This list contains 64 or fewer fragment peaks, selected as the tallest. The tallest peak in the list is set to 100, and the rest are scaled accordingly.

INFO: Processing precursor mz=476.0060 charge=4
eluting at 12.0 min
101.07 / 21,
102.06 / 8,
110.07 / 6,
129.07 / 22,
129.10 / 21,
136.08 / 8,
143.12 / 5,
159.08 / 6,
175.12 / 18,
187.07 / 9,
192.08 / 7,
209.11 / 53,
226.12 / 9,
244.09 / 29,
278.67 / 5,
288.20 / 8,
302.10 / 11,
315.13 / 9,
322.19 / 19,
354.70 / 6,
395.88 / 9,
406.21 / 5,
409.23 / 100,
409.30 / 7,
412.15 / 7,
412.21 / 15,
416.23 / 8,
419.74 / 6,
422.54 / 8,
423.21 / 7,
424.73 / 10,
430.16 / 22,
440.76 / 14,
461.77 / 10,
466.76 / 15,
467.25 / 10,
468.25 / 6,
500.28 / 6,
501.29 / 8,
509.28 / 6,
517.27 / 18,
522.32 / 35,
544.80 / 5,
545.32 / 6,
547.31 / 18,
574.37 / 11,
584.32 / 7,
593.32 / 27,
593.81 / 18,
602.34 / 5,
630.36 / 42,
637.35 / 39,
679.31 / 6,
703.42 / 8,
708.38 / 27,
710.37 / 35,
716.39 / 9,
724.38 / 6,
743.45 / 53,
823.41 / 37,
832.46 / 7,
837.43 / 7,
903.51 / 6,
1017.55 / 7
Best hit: KLMGATNPANAEEGTIRK (confidence 0.90)
Modified residues: none
Chemical formula: C79H137N25O27S
Error: +5.9 ppm
Cleavages seen: 9 of 17
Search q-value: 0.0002
Ions assigned:
| m/z | ion |
|---|---|
| 574.37 | y5+ |
| 703.42 | y6+ |
| 832.46 | y7+ |
| 903.51 | y8+ |
| 1017.55 | y9+ |
| 509.28 | y9++ |
| 544.80 | y10++ |
| 593.32 | y11++ |
| 395.88 | y11+++ |
| 501.29 | b5+ |
| 602.34 | b6+ |
| 716.39 | b7+ |
| 129.10 | y1-H2O+ |
| 584.32 | b6-H2O+ |
| 102.06 | E immonium |

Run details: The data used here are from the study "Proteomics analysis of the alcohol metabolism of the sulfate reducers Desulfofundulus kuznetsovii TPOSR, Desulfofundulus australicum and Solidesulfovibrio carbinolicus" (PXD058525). The sample: material: cells; genotype: wild type; treatment: electron donor: ethanol; dose: 20 mM; medium: sulfate basal medium with cobalt and vitamin B12; time: mid-exponential phase. Protease: trypsin. For these measurements the instrument was Orbitrap Exploris 480 and fragmentation was done by HCD.